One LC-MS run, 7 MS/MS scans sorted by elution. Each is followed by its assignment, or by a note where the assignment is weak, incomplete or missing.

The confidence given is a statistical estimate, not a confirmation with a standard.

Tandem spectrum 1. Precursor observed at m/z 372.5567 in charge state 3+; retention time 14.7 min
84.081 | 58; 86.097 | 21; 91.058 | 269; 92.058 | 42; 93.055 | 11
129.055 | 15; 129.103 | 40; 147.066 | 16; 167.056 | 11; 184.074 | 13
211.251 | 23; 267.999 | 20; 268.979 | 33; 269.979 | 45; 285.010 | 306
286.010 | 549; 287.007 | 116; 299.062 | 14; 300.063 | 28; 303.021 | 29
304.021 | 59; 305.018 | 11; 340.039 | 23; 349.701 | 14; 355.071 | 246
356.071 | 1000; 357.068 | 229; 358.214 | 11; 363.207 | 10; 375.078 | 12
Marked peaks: 84.081 = imm(K-NH3), 86.097 = imm(L/I)
Hits:
1. KIDQTQRKV [25%]

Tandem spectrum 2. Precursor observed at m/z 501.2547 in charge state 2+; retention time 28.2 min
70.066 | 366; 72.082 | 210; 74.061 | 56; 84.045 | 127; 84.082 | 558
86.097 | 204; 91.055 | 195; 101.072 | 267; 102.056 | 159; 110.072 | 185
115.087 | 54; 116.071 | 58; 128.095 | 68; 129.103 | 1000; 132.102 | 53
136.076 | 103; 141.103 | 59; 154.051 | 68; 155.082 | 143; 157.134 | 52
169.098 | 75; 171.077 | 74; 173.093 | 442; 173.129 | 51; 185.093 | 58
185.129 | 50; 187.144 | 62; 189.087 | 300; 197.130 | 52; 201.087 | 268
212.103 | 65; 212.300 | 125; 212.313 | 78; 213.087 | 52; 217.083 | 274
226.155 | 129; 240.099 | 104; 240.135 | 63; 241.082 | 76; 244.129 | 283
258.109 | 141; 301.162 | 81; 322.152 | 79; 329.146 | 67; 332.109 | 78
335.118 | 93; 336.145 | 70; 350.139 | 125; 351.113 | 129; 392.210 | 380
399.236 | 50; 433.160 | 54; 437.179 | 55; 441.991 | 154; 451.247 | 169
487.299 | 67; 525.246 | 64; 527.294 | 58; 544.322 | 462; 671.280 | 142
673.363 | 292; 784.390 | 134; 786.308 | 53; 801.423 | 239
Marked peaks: 132.102 = y1 +L, 487.299 = y4 +ARQ, 544.322 = y5 +G, 673.363 = y6 +E, 801.423 = y7 +Q, 201.087 = b2 +AE, 329.146 = b3 +Q, 399.236 = y3-NH3, 527.294 = y5-NH3, 784.390 = y7-NH3, 392.210 = y7-H2O²⁺, 173.093 = a2, 240.099 = internal EGA-H2O, 258.109 = internal EGA, 84.045 = imm(E-H2O), 86.097 = imm(L/I), 101.072 = imm(Q), 102.056 = imm(E)
Hits:
1. AEQEGARQL [95%]
Mass error: +1.1 ppm
Backbone bonds with an ion: 5 of 8
Looks chimeric with: SEDPSHPSM[Oxidation], 2+, precursor 501.70. Ions: 217.083 = b2, 332.109 = b3, 350.139 = y3, 671.280 = y6, 786.308 = y7

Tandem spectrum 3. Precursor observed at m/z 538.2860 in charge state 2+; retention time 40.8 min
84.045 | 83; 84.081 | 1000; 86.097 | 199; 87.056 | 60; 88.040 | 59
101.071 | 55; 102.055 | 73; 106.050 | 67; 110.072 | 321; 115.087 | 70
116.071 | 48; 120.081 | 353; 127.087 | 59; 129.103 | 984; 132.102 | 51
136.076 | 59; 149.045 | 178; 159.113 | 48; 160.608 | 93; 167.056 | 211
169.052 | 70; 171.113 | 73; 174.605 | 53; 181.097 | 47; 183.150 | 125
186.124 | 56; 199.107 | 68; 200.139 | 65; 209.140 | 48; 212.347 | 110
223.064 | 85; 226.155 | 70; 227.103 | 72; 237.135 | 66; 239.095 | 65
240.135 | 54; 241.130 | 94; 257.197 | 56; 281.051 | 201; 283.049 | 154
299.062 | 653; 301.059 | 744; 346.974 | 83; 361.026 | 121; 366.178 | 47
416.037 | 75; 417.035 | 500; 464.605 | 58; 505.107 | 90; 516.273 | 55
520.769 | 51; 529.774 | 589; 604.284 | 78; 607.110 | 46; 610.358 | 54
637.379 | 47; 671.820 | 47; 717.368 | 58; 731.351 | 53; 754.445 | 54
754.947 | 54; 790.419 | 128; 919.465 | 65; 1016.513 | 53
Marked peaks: no assignments
Hits: no peptide assigned

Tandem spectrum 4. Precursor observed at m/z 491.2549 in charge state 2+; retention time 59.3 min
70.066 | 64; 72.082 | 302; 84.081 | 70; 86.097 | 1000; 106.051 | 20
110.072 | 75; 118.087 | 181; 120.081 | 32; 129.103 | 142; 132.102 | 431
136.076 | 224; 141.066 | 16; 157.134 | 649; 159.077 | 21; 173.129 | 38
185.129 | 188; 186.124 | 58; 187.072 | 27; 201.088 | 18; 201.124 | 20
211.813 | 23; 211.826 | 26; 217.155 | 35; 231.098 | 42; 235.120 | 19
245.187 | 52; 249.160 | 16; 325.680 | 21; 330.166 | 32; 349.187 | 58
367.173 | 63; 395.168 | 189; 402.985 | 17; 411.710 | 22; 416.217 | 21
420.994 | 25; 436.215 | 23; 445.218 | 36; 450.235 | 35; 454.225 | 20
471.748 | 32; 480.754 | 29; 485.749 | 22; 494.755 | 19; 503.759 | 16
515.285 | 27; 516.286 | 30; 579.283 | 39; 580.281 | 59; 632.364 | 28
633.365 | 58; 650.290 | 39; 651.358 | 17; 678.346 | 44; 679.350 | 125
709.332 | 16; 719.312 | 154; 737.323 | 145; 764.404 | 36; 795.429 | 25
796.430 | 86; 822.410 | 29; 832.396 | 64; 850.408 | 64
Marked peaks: 132.102 = y1 +I, 245.187 = y2 +L, 187.072 = b2 +GE, 395.168 = b4 +AH, 650.290 = b7 +PSA, 737.323 = b8 +S, 850.408 = b9 +L, 719.312 = b8-H2O, 832.396 = b9-H2O, 159.077 = a2, 367.173 = a4, 709.332 = a8, 822.410 = a9, 173.129 = internal SL-CO, 201.088 = internal EA, 201.124 = internal SL, 235.120 = internal HP, 70.066 = imm(P), 86.097 = imm(L/I), 110.072 = imm(H)
Hits:
1. GEAHPSASLI [90%]
Mass error: +2.6 ppm
Backbone bonds with an ion: 5 of 9

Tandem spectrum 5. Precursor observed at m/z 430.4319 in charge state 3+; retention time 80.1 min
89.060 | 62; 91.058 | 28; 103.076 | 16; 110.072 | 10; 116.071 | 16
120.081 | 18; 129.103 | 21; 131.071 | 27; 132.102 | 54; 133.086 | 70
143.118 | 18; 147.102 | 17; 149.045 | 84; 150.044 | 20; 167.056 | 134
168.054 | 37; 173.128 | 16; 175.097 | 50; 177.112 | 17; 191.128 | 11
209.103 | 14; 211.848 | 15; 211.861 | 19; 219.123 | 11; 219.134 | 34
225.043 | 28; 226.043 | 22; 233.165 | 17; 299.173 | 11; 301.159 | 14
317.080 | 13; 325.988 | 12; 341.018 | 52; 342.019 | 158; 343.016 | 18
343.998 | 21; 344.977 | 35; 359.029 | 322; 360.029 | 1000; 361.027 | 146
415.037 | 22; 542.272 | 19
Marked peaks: no assignments
Hits: unknown

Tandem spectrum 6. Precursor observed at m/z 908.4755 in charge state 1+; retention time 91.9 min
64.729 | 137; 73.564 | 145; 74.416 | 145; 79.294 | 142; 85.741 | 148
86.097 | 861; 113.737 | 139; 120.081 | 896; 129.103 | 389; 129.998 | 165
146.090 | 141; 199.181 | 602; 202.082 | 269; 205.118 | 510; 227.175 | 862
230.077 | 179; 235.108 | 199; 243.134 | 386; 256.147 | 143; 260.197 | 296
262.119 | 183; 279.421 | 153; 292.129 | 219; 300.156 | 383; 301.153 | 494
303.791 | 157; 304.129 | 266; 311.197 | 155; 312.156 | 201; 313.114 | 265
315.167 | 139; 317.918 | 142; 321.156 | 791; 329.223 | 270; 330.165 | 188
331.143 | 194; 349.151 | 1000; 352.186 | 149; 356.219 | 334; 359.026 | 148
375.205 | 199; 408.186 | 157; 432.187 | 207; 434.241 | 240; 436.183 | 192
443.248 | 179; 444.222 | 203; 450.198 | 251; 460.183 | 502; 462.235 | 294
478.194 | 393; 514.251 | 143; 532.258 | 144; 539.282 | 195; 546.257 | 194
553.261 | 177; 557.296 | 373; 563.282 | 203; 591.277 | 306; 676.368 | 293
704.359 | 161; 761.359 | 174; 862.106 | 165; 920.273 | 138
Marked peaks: 205.118 = y2 +SV, 352.186 = y3 +F, 553.261 = y6 +SGG, 227.175 = b2 +IL, 356.219 = b3 +E, 443.248 = b4 +S, 557.296 = b6 +GG, 704.359 = b7 +F, 539.282 = b6-H2O, 199.181 = a2, 676.368 = a7, 202.082 = internal SGG, 262.119 = internal GGF, 292.129 = internal GFS, 312.156 = internal LES-H2O, 330.165 = internal LES, 349.151 = internal SGGF, 86.097 = imm(L/I), 120.081 = imm(F)
Hits:
1. ILESGGFSV [90%]
Mass error: +3.4 ppm
Backbone bonds with an ion: 5 of 8

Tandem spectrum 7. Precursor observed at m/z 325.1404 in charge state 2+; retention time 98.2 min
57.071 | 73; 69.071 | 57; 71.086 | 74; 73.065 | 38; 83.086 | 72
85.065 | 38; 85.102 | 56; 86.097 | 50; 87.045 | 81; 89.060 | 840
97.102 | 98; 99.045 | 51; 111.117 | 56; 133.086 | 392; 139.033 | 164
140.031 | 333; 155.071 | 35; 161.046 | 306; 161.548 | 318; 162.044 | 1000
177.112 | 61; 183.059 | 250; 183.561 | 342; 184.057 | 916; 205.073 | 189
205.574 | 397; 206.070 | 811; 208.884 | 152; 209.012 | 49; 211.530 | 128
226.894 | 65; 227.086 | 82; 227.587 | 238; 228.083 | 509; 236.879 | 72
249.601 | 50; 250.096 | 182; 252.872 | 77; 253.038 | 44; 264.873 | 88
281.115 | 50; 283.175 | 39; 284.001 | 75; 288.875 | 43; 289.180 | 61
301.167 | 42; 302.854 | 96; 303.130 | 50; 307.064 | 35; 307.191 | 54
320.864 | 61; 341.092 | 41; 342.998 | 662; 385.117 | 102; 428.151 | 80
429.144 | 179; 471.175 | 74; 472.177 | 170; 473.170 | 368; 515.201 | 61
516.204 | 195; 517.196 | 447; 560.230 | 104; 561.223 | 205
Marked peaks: no assignments
Hits: unidentified

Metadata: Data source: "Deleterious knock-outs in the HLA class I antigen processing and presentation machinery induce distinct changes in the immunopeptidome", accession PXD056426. Sample organism: Homo sapiens. The study examines how knocking out single genes of the HLA class I antigen processing and presentation machinery (B2M, TAP1, TAP2, TAPBP, IRF2, PDIA3, ERAP1, GANAB, SPPL3, CANX, CALR) in isogenic HAP1 cells changes the presented immunopeptidome compared with wild type cells. Three biological replicates per clone were immunoprecipitated for HLA-I peptides and measured by DDA and DIA, alongside shotgun proteomics. Sample details: strain: HAP1; material: cultured cells; extract: HLA class I immunopeptides (W6/32 immunoprecipitation). No protease was used to prepare these peptides. Data were collected with HCD fragmentation on Q Exactive HF.